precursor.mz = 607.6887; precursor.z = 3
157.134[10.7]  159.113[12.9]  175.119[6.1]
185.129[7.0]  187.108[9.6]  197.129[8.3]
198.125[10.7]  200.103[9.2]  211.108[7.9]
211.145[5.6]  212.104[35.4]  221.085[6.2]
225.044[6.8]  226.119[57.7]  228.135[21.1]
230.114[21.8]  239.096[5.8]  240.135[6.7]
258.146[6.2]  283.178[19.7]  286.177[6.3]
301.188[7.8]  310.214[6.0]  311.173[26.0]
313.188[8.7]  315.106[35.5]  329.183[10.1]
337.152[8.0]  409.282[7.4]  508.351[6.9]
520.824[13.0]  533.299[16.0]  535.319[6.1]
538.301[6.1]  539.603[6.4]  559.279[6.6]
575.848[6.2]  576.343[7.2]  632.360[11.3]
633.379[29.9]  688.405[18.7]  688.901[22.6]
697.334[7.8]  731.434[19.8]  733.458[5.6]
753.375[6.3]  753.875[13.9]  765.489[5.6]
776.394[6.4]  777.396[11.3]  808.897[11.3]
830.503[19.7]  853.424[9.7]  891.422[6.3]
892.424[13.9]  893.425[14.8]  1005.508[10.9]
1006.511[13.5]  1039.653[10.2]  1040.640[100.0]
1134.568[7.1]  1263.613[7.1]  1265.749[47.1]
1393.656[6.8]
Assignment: AASVVQPQPLVVVKEEK, 0.99
Chemical formula: C82H141N21O25
Calculated mass: 1820.0407 Da
Precursor mass error: +1.9 ppm
Intensity explained: 63%
Bond coverage: 8 of 16
Species: Homo sapiens
Precursor neutral mass: 1820.044 Da
Order taken from the database: A1-S3, V5-Q6, P7-Q8, P9-L10, K14-K17
Explained peaks: 159.113 is int SV-CO, 187.108 is int SV, 198.125 is int QP-CO, 211.145 is int PL, 212.104 is b3-H2O, 226.119 is int QP, 228.135 is int VQ, 230.114 is b3, 258.146 is y2-H2O, 286.177 is int SVV, 301.188 is a4, 310.214 is int PLV, 311.173 is b4-H2O, 329.183 is b4, 409.282 is int PLVV, 508.351 is int PLVVV, 520.824 is y9^2+, 533.299 is y4, 538.301 is b6-H2O, 575.848 is y10-H2O^2+, 576.343 is y10-NH3^2+, 632.360 is y5, 633.379 is y11^2+, 688.405 is y12-H2O^2+, 688.901 is y12-NH3^2+, 731.434 is y6, 830.503 is y7, 1040.640 is y9, 1265.749 is y11

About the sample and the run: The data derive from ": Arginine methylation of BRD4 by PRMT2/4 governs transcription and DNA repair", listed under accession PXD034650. Species of origin: Homo sapiens. The sample: strain: HEK293T; material: Myc-BRD4 immunoprecipitate gel band; genotype: overexpression of Myc-BRD4. Protein digestion was performed with trypsin. Acquisition: HCD on Orbitrap Fusion Lumos.